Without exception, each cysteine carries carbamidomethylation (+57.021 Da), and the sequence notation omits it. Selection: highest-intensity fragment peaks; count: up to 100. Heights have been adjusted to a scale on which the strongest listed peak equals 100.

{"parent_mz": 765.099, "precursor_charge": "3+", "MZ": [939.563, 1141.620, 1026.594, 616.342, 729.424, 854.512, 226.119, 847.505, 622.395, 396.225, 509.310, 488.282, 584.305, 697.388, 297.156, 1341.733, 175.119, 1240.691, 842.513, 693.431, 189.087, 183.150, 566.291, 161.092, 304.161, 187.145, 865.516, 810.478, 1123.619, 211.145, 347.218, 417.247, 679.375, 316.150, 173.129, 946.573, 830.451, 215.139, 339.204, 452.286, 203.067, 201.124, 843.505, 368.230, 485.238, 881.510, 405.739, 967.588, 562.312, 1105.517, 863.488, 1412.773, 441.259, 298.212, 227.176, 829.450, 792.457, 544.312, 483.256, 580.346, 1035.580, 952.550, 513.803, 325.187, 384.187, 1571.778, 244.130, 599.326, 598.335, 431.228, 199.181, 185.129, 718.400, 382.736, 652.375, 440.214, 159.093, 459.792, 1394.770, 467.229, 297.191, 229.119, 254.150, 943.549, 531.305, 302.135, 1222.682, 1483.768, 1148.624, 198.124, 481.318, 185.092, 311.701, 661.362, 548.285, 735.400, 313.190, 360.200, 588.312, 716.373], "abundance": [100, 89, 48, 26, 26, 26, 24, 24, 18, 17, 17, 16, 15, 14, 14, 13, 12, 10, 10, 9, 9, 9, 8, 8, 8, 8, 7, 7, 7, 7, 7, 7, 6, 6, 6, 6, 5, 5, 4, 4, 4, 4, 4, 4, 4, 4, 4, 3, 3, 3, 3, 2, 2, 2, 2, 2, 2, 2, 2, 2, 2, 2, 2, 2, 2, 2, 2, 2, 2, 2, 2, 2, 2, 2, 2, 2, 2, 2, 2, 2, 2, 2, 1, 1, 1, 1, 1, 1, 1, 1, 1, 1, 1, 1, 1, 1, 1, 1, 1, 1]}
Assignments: 175.119 -> y1 +R, 304.161 -> y2 +E, 417.247 -> y3 +L, 488.282 -> y4 +A, 616.342 -> y5 +Q, 729.424 -> y6 +L, 842.513 -> y7 +L, 939.563 -> y8 +P, 1026.594 -> y9 +S, 513.803 -> y9 2+, 1141.620 -> y10 +D, 1240.691 -> y11 +V, 1341.733 -> y12 +T, 1412.773 -> y13 +A, 189.087 -> b2 +TS, 485.238 -> b5 +PQA, 584.305 -> b6 +V, 697.388 -> b7 +I, 810.478 -> b8 +I, 881.510 -> b9 +A, 952.550 -> b10 +A, 598.335 -> y5-H2O, 1123.619 -> y10-H2O, 562.312 -> y10-H2O 2+, 1222.682 -> y11-H2O, 1394.770 -> y13-H2O, 467.229 -> b5-H2O, 566.291 -> b6-H2O, 679.375 -> b7-H2O, 792.457 -> b8-H2O, 863.488 -> b9-H2O, 1035.580 -> b11-H2O, 161.092 -> a2, 173.129 -> int(TV-CO), 183.150 -> int(PL-CO), 185.092 -> int(SP), 185.129 -> int(IA), 198.124 -> int(PQ-CO), 199.181 -> int(II-CO), 201.124 -> int(TV), 203.067 -> int(DS), 211.145 -> int(PL), 226.119 -> int(PQ), 227.176 -> int(II), 244.130 -> int(AAT), 297.156 -> int(PQA), 298.212 -> int(IIA), 302.135 -> int(VDS), 313.190 -> int(LQA), 316.150 -> int(TVD), 384.187 -> int(SPQA), 396.225 -> int(PQAV), 452.286 -> int(PLLQ), 509.310 -> int(PQAVI), 622.395 -> int(PQAVII)
Peptide call: TSPQAVIIAATVDSPLLQALER [very high, 99%]
Modified residues: none
Elemental formula: C101H173N27O33
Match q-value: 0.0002

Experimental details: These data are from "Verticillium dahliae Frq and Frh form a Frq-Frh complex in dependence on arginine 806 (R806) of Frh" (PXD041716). The sample comes from Verticillium dahliae JR2. Conditions of this sample: strain: JR2; material: mycelium; medium: simulated xylem medium; time: 2 days; extract: GFP pull-down eluate. Proteolysis: trypsin. For these measurements the instrument was Q Exactive HF. Fragment m/z values are singly charged equivalents where a charge could be assigned, and as recorded otherwise.